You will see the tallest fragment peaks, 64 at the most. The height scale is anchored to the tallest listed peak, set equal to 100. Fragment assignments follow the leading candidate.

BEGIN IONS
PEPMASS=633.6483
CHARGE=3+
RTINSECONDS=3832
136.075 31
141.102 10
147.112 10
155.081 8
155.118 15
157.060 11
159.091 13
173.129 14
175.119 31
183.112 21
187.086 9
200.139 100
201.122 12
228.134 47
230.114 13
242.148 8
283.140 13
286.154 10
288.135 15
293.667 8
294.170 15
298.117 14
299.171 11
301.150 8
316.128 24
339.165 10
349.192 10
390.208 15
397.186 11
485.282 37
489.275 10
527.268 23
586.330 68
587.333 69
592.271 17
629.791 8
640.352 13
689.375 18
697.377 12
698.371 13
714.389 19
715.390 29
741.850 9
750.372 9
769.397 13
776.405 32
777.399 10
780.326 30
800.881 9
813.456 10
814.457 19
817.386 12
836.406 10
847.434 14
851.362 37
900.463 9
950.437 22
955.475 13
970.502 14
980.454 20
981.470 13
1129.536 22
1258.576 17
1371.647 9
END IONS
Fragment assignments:
y1 +R	175.119
y3 +TN	390.208
y4 +H	527.268
y5 +L	640.352
y6 +E	769.397
y7 +W	955.475
y9 +SS	1129.536
y10 +E	1258.576
y10++	629.791
y12++ +QL	750.372
y13++ +T	800.881
y14++ +A	836.406
b2 +NI	228.134
b3 +A	299.171
y12-NH3++	741.850
a2	200.139
int(ATQ-H2O)	283.140
int(ATQ)	301.150
immonium W	159.091
Leading candidate: NIATQLESSWELHTNR
Assignment confidence: high, 99%
Competing matches: -
Modifications: none
Matched intensity: 32%
Cleavages seen: 11 of 15
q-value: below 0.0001
Residues whose order the peaks leave open: N1-I2, Q5-L6, T14-N15

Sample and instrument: This one is from Homo sapiens. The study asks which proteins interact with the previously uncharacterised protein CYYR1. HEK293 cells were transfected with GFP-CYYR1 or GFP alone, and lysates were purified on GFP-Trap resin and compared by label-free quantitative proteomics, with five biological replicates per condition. Sample conditions: strain: HEK293; material: cell lysate; extract: GFP-Trap affinity pull-down. The proteins underwent trypsin digestion. The measurements used Q Exactive HF-X as the mass spectrometer and HCD for fragmentation.